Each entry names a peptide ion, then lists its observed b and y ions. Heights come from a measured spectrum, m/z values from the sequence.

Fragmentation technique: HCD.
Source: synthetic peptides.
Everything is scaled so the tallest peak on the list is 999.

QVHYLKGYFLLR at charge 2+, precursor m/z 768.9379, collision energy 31
175.119 145 y1
228.134 37 b2
365.193 132 b3
528.257 65 b4
548.355 39 y4
586.845 35 y9++
655.374 380 y10++
711.419 53 y5
768.440 999 y6
769.436 940 b6
896.535 262 y7
1009.619 298 y8
1172.683 338 y9
1309.742 202 y10

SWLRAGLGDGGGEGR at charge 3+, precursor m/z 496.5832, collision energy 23
175.119 4 y1
209.606 8 y4++
232.140 59 y2
238.117 19 y5++
266.627 52 y6++
272.156 7 b4++
274.119 268 b2
324.141 34 y7++
336.185 18 b6++
352.652 19 y8++
361.183 38 y3
387.203 14 b3
392.727 35 b7++
409.194 10 y9++
418.204 115 y4
421.238 18 b8++
473.223 7 y11++
475.226 126 y5
478.751 51 b9++
507.262 25 b10++
532.247 241 y6
535.773 9 b11++
543.304 24 b4
551.273 136 y12++
564.283 4 b12++
607.815 999 y13++
614.341 16 b5
628.805 3 b13++
647.274 74 y7
671.362 83 b6
700.855 75 y14++
704.296 133 y8
784.446 112 b7
817.380 4 y9
841.468 60 b8
956.495 47 b9
1013.516 10 b10

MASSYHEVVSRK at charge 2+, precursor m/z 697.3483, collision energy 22
203.085 218 b2
290.117 120 b3
390.246 213 y3
427.746 101 y7++
489.314 261 y4
509.277 189 y8++
540.212 122 b5
552.793 121 y9++
588.383 364 y5
596.309 999 y10++
624.296 864 b11++
631.828 272 y11++
677.271 326 b6
717.425 469 y6
806.314 290 b7
854.484 724 y7
905.382 200 b8
1004.451 189 b9
1017.548 216 y8
1191.612 102 y10

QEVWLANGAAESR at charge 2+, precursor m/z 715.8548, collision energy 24
175.119 41 y1
258.108 382 b2
262.151 102 y2
357.177 449 b3
391.194 65 y3
462.231 134 y4
533.268 43 y5
537.770 122 y10++
543.256 148 b4
587.304 33 y11++
590.289 242 y6
651.826 16 y12++
656.340 121 b5
704.332 531 y7
727.377 57 b6
775.369 999 y8
841.420 20 b7
888.453 606 y9
1074.533 692 y10
1173.601 297 y11

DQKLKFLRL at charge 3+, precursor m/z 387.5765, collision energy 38
132.102 43 y1
244.093 84 b2
274.681 12 y4++
288.203 577 y2
338.729 53 y5++
372.188 11 b3
395.271 13 y6++
401.287 648 y3
459.318 25 y7++
485.272 54 b4
548.355 999 y4
676.450 601 y5
789.535 250 y6

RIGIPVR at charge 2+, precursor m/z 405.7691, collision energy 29
175.119 999 y1
269.179 104 b5++
274.187 10 y2
327.214 42 b3
327.719 8 y6++
371.240 140 y3
440.298 667 b4
484.324 11 y4
537.351 43 b5
541.346 332 y5
636.419 419 b6
654.430 395 y6

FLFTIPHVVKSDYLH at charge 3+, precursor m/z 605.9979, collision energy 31
156.077 999 y1
261.160 592 b2
269.161 100 y2
408.228 35 b3
432.224 78 y3
509.276 19 b4
549.291 104 y9++
597.817 963 y10++
634.283 67 y5
654.359 90 y11++
704.883 126 y12++
762.378 76 y6
778.417 444 y13++
834.959 27 y14++
861.446 143 y7
960.515 120 y8
1097.574 39 y9
1194.627 124 y10

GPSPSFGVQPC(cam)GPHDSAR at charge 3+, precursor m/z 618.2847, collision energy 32
155.081 223 b2
175.119 33 y1
242.114 135 b3
333.188 112 y3
339.166 11 b4
341.667 31 y6++
370.178 18 y7++
448.215 54 y4
450.193 55 y8++
498.719 521 y9++
562.749 55 y10++
585.274 18 y5
612.283 36 y11++
640.794 109 y12++
682.327 67 y6
714.328 158 y13++
739.348 157 y7
757.844 94 y14++
806.370 165 y15++
849.886 71 y16++
899.379 89 y8
996.432 999 y9
1124.490 136 y10
1223.559 31 y11
1280.580 78 y12
1514.681 12 y14